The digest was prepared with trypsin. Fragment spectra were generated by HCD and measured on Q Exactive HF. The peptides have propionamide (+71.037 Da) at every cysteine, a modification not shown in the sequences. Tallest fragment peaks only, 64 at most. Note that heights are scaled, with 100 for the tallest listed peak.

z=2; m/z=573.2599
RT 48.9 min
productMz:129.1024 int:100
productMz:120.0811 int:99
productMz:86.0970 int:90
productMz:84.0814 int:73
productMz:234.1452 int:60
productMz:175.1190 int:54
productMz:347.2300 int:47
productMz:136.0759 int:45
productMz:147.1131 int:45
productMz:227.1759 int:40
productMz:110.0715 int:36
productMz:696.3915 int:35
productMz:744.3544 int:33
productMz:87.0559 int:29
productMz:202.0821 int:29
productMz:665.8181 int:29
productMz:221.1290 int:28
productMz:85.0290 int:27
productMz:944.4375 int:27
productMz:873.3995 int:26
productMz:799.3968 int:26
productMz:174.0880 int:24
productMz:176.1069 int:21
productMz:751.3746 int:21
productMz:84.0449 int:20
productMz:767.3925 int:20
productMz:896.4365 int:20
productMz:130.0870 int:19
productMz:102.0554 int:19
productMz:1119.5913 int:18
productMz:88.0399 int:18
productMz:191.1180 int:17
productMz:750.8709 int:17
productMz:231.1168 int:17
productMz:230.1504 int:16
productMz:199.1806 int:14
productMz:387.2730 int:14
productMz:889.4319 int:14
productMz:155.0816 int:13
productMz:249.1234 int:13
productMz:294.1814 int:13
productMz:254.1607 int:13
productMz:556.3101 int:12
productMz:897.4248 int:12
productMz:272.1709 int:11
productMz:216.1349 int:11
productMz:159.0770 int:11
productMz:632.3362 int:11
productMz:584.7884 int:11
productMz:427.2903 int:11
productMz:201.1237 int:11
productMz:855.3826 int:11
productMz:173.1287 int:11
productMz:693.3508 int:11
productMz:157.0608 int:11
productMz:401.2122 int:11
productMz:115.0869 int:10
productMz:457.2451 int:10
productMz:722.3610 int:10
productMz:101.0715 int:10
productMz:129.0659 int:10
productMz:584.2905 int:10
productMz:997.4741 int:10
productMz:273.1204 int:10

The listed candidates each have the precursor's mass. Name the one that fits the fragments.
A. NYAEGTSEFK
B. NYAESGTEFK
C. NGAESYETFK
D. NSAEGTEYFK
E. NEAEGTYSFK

Option D: NSAEGTEYFK.

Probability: 0.99
Peak identities:
- immonium E-H2O, 84.0449
- immonium K-NH3, 84.0814
- a1, 87.0559
- immonium E, 102.0554
- immonium F, 120.0811
- y1-H2O, 129.1024
- y1-NH3, 130.0870
- immonium Y, 136.0759
- y1, 147.1131
- a2, 174.0880
- b2, 202.0821
- b3, 273.1204
- y2, 294.1814
- y3, 457.2451
- y6, 744.3544
- y7-H2O, 855.3826
- y7, 873.3995
- y8, 944.4375